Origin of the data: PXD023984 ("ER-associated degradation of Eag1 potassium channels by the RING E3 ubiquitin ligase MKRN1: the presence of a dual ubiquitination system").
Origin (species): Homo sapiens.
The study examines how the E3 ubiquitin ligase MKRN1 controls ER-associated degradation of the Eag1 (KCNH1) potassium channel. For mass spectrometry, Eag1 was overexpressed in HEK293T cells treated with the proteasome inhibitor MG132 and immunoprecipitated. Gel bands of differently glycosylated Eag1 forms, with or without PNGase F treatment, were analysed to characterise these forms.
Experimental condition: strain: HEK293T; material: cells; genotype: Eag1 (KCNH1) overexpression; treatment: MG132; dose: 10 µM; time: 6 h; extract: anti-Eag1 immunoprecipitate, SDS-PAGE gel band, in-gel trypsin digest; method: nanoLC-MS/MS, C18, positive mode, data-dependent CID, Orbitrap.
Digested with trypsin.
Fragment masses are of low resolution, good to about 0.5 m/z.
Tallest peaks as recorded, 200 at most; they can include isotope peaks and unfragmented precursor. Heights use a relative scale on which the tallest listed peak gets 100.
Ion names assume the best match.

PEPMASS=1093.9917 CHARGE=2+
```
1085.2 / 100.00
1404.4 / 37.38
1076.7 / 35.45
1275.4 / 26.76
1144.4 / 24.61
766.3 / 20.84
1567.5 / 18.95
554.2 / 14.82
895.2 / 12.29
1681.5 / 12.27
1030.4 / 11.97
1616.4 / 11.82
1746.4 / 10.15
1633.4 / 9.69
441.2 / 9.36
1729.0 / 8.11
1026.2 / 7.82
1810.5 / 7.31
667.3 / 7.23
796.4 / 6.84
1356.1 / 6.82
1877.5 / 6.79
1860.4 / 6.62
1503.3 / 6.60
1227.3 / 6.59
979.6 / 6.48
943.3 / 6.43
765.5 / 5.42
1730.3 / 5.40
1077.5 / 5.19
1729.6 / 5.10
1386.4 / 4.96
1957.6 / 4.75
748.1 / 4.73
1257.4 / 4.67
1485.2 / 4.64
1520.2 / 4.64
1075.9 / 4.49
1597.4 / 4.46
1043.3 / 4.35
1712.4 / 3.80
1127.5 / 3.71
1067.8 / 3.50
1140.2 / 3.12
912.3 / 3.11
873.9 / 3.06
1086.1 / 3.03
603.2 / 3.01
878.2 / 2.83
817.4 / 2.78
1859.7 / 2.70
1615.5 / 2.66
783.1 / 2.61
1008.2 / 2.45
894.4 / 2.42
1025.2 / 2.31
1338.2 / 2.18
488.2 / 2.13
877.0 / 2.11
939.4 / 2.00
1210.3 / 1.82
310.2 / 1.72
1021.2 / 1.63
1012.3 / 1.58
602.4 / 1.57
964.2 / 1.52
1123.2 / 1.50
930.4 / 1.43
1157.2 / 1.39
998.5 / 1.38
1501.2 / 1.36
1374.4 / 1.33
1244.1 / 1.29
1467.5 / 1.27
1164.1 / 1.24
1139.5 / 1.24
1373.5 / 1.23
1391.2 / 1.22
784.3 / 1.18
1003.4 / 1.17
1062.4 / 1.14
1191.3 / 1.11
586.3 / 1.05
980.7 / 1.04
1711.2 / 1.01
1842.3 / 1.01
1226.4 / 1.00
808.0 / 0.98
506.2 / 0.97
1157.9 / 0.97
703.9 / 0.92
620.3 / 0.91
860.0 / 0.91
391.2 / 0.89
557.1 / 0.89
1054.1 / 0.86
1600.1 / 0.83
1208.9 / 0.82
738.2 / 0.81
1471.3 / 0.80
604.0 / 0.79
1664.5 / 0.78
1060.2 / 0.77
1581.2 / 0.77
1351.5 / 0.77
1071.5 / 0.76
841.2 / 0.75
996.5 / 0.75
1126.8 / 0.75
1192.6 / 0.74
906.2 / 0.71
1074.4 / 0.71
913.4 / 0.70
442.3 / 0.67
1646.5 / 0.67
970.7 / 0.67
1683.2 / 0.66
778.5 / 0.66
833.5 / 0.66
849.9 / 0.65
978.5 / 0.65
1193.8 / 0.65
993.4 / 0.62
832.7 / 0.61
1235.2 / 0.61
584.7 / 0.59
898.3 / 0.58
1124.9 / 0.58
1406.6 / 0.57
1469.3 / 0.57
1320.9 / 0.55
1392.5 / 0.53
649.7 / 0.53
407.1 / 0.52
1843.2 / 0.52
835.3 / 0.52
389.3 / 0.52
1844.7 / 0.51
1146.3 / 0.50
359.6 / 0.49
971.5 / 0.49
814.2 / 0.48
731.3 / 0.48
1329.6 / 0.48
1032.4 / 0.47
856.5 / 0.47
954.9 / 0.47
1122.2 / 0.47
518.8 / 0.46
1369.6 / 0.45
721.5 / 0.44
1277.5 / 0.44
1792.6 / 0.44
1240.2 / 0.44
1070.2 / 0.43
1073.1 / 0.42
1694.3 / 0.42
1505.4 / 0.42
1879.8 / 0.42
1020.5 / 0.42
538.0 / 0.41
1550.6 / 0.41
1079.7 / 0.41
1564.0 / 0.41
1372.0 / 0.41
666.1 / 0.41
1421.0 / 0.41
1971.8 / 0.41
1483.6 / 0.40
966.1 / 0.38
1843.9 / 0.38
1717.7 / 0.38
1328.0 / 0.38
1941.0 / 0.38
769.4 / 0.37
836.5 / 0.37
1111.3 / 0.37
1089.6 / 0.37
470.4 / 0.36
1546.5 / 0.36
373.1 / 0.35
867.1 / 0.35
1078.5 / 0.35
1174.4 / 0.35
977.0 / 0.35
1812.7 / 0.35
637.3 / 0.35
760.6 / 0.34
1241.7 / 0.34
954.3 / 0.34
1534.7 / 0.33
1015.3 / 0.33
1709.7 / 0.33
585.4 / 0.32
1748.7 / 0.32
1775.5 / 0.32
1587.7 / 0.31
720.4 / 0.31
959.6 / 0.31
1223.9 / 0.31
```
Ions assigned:
- 441.2: y3
- 554.2: y4
- 667.3: y5
- 796.4: y6
- 943.3: y7
- 1030.4: y8
- 1144.4: y9
- 1275.4: y10
- 1404.4: y11
- 1567.5: y12
- 1681.5: y13
- 1810.5: y14
- 1957.6: y15
- 783.1: b6
- 912.3: b7
- 1043.3: b8
- 1633.4: b13
- 1746.4: b14
- 1877.5: b15
- 1127.5: y9-NH3
- 1257.4: y10-H2O
- 1386.4: y11-H2O
- 603.2: b5-NH3
- 766.3: b6-NH3
- 894.4: b7-H2O
- 895.2: b7-NH3
- 1025.2: b8-H2O
- 1026.2: b8-NH3
- 1140.2: b9-NH3
- 1227.3: b10-NH3
- 1503.3: b12-NH3
- 1615.5: b13-H2O
- 1616.4: b13-NH3
- 1729.6: b14-NH3
- 1859.7: b15-H2O
- 1085.2: prec-H2O++
- 442.3: y3 M+1
- 604.0: b5-NH3 M+1
- 913.4: b7 M+1
Best candidate: QTFENYEMNSFEILMYK
Match confidence: firm
Formula: C99H143N21O31S2 | Precursor mass error: -0.5 ppm | Explained intensity: 65% | Backbone bonds with an ion: 14 of 16 | Protein match: Voltage-gated delayed rectifier potassium channel KCNH1 (KCNH1, O95259) | Location: 85-101 | Taxon: Homo sapiens | Observed mass: 2185.969 Da | Order taken from the database: Q1-T2, Y16-K17